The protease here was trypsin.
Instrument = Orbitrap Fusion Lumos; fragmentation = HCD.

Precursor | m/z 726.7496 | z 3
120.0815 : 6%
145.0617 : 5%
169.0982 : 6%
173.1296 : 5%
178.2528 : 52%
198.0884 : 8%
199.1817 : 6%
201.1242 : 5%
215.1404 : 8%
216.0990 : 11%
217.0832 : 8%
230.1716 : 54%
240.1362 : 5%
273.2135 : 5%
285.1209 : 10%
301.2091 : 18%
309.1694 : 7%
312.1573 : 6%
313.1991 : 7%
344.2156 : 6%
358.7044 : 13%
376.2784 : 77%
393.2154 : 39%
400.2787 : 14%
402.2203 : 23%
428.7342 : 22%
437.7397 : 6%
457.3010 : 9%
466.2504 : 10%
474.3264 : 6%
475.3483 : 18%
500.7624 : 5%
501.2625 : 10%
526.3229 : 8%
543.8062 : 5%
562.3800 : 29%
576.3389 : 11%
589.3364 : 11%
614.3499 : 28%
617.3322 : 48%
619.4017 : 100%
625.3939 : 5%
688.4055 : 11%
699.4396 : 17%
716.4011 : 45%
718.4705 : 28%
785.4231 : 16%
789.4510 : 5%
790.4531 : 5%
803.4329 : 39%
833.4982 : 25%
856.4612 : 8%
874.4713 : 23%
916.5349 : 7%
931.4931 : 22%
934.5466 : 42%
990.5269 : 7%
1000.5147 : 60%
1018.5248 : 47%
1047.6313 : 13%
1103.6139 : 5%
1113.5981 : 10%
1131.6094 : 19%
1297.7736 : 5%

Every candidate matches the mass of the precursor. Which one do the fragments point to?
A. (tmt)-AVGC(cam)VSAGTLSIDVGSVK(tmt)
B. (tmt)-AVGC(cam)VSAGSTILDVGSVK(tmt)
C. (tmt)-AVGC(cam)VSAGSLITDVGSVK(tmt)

Candidate C, (tmt)-AVGC(cam)VSAGSLITDVGSVK(tmt). Matched b and y ion counts: 15 for A, 16 for B and 19 for C.

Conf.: 0.99
Marked peaks:
m/z 619.4017: y4
m/z 376.2784: y1
m/z 1000.5147: b9-18
m/z 230.1716: cleaved tag
m/z 617.3322: b4
m/z 1018.5248: b9
m/z 716.4011: b5
m/z 934.5466: y7
m/z 803.4329: b6
m/z 562.3800: y3
m/z 718.4705: y5
m/z 833.4982: y6
m/z 874.4713: b7
m/z 931.4931: b8
m/z 1131.6094: b10
m/z 475.3483: y2
m/z 301.2091: b1
m/z 785.4231: b6-18
m/z 400.2787: b2
m/z 1047.6313: y8
m/z 216.0990: internal-SAG
m/z 589.3364: a4
m/z 688.4055: y12(2+)
m/z 1113.5981: b10-18
m/z 457.3010: b3
m/z 217.0832: internal-TD
m/z 856.4612: b7-18
m/z 198.0884: internal-SAG-18
m/z 215.1404: internal-IT
m/z 916.5349: y7-18
m/z 990.5269: a9
m/z 201.1242: internal-SL
m/z 273.2135: a1
m/z 1103.6139: a10
m/z 173.1296: internal-SL-28
m/z 145.0617: internal-GS